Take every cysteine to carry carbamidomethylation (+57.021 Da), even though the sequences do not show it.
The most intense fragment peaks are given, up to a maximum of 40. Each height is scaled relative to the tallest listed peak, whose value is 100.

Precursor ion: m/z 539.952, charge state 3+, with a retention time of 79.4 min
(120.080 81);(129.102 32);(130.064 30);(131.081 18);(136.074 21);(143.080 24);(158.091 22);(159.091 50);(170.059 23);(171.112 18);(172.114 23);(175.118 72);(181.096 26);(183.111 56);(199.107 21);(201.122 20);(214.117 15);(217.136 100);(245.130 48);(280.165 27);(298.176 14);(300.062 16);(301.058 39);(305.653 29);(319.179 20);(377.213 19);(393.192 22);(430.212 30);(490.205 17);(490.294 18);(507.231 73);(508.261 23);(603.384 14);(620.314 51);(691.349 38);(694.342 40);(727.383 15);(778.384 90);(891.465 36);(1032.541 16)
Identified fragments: [(158.091, "y1-NH3"), (171.112, "int IG"), (175.118, "y1"), (181.096, "int PT-H2O"), (183.111, "int TV-H2O"), (199.107, "int PT"), (201.122, "int TV"), (217.136, "a2"), (245.130, "b2"), (280.165, "int PTV-H2O"), (298.176, "int PTV"), (393.192, "y3"), (430.212, "b4"), (490.205, "y4-NH3"), (507.231, "y4"), (620.314, "y5"), (691.349, "y6"), (727.383, "b7"), (778.384, "y7"), (891.465, "y8")]
Peptide candidates:
1. MIGQPTVLSAINSMR, 99%
PTMs: none
Share of listed intensity explained: 59%
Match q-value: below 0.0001
From protein: Transmembrane protein (PGPGW) (NITMOv2_4510, A0A0K2GJ34)
Protein positions: 115-129
Neutral mass: 1616.834 Da

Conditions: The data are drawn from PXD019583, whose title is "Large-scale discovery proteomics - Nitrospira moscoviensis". Sample source (organism): Nitrospira moscoviensis. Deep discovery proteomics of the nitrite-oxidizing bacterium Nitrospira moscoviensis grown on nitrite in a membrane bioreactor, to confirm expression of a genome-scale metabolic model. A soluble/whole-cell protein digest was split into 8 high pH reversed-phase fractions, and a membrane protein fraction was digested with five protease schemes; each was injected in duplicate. Sample conditions: run type: fraction series; strain: M-1; genome: NZ_CP011801.1; material: cells; medium: NOB mineral salts medium with nitrite; setting: membrane bioreactor, steady state; extract: soluble protein fraction, high pH reversed-phase fractionated; fraction: high pH fraction 8. Digestion protease: trypsin. The instrument was Q Exactive.